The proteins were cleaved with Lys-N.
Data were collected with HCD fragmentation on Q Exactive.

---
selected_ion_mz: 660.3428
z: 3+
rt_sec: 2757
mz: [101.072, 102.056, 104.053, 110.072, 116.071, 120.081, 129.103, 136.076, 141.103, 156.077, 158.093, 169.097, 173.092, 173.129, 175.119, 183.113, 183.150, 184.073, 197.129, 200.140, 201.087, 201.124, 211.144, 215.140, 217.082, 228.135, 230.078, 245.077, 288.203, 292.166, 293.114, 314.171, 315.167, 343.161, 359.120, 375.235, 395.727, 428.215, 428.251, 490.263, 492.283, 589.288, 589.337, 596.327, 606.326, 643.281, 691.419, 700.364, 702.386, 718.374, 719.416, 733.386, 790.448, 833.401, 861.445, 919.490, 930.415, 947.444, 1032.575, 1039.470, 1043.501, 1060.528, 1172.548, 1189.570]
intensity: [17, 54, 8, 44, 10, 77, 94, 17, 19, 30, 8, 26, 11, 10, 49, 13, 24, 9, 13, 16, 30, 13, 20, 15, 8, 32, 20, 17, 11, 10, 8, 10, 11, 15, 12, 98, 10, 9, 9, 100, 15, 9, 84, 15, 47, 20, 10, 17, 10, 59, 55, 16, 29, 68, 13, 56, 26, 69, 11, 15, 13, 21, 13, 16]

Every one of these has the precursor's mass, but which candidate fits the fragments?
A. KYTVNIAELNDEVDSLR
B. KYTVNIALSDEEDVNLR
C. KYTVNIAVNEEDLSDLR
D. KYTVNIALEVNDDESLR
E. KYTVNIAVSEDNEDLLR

Candidate A. Matched b and y ion counts: 18 for A, 9 for B, 11 for C, 12 for D and 9 for E.

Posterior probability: 99%
Explained peaks: 102.06 Imm-E | 136.08 Imm-Y | 158.09 y1-NH3 | 173.09 internal AE-CO | 173.13 internal TV-CO | 175.12 y1 | 183.11 internal TV-H2O | 200.14 internal NI-CO | 201.09 internal AE | 201.12 internal TV | 217.08 internal DE-CO | 228.14 internal NI | 230.08 internal ND | 245.08 internal DE | 288.20 y2 | 292.17 b2 | 314.17 internal IAE | 315.17 internal TVN | 343.16 internal LND | 359.12 internal NDE | 375.24 y3 | 395.73 b7²⁺ | 428.22 internal NIAE | 428.25 internal TVNI | 490.26 y4 | 492.28 b4 | 589.34 y5 | 606.33 b5 | 691.42 a6 | 700.36 y6-H2O | 702.39 b6-NH3 | 718.37 y6 | 719.42 b6 | 790.45 b7 | 833.40 y7 | 919.49 b8 | 930.42 y8-NH3 | 947.44 y8 | 1032.58 b9 | 1043.50 y9-NH3 | 1060.53 y9 | 1172.55 y10-NH3 | 1189.57 y10